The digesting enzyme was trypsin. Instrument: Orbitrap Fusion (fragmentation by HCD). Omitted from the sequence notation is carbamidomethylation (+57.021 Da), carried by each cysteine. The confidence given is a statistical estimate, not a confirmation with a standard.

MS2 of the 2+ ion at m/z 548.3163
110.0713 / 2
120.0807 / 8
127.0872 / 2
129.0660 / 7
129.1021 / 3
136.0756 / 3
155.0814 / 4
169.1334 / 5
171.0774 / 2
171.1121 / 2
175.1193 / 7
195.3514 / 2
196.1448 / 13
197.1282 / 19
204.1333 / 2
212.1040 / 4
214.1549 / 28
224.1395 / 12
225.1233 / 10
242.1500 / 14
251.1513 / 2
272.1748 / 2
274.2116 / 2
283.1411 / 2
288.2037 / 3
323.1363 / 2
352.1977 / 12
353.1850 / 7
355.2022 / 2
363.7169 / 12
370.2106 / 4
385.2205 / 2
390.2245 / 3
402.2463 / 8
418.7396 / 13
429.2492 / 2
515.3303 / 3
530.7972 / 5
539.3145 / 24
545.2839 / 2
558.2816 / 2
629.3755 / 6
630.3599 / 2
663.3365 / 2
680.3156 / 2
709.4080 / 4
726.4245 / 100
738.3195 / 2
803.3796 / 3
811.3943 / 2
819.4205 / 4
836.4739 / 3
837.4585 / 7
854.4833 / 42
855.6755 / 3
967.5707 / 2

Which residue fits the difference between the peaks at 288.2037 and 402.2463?
The separation is 114.0426, consistent with asparagine (N) at residue mass 114.0429.

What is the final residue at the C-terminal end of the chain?
R = arginine.

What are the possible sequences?
#1 QIQPNLNIR (99%)

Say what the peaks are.
| m/z | ion |
|---|---|
| 175.12 | y1 |
| 212.10 | internal PN |
| 214.15 | a2 |
| 224.14 | b2-H2O |
| 225.12 | b2-NH3 |
| 242.15 | b2 |
| 288.20 | y2 |
| 352.20 | b3-H2O |
| 353.19 | b3-NH3 |
| 355.20 | y6-NH3^2+ |
| 363.72 | y6^2+ |
| 370.21 | b3 |
| 385.22 | y3-NH3 |
| 402.25 | y3 |
| 515.33 | y4 |
| 539.31 | parent-H2O^2+ |
| 629.38 | y5 |
| 726.42 | y6 |
| 837.46 | y7-NH3 |
| 854.48 | y7 |
| 967.57 | y8 |

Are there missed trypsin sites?
None.

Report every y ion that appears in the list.
y1, y2, y3, y4, y5, y6, y7 and y8.

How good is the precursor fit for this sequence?
With a calculated m/z of 548.3171, the error comes to -1.5 ppm.